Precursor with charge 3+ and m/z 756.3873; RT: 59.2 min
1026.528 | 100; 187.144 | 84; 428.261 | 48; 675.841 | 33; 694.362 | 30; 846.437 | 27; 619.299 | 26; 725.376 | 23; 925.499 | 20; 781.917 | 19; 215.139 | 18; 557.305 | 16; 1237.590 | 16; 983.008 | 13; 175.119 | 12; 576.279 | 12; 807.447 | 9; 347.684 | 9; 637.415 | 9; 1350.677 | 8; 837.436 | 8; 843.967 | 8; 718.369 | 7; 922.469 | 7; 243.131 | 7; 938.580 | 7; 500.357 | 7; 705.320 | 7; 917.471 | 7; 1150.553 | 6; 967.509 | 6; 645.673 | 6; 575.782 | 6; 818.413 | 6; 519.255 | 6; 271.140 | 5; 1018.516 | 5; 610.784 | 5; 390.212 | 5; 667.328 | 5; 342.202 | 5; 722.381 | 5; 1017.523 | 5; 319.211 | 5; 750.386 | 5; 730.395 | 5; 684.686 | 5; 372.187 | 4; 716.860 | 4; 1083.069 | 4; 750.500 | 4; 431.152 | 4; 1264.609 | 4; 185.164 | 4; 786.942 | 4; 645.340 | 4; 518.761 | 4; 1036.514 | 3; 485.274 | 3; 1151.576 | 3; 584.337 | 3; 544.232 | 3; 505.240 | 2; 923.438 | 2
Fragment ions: {"175.12": "y1+", "342.20": "internal-ELV", "347.68": "y6++", "372.19": "internal-K[GG]E", "390.21": "internal-FK[GG]", "428.26": "y4+", "431.15": "internal-SNND", "485.27": "internal-K[GG]EL", "505.24": "internal-DFK[GG]", "518.76": "y9++", "519.26": "internal-FK[GG]E", "557.31": "y5+", "575.78": "y10++", "576.28": "b4+", "584.34": "internal-K[GG]ELV", "610.78": "y11-NH3++", "619.30": "y11++", "645.34": "y16+++", "645.67": "y16+++ isotope", "667.33": "y12-NH3++", "675.84": "y12++", "694.36": "y6+", "705.32": "b5+", "716.86": "y13-NH3++", "725.38": "y13++", "750.39": "precursor-H2O+++", "781.92": "y14++", "807.45": "y7+", "837.44": "y15-H2O++", "846.44": "y15++", "917.47": "b7+", "922.47": "y8+", "967.51": "y16++", "1036.51": "y9+", "1150.55": "y10+", "1237.59": "y11+", "1350.68": "y12+"}
Call: ADFK[GG]ELVLSNNDLHEPGVR
Certainty: 0.99
Calculated mass: 2266.1342 Da | Explained intensity: 54% | Bonds covered: 14 of 18 | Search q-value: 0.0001 | Species: Mus musculus | Measured neutral mass: 2266.140 Da | Order not shown by the fragments: A1-F3, P16-V18

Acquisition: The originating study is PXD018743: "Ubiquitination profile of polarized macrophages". The sample was prepared from Mus musculus. Recorded for this sample: material: macrophages; treatment: interleukin-4; extract: K-ε-GG ubiquitin remnant peptide enrichment. enzyme=trypsin. These are HCD spectra acquired on Q Exactive.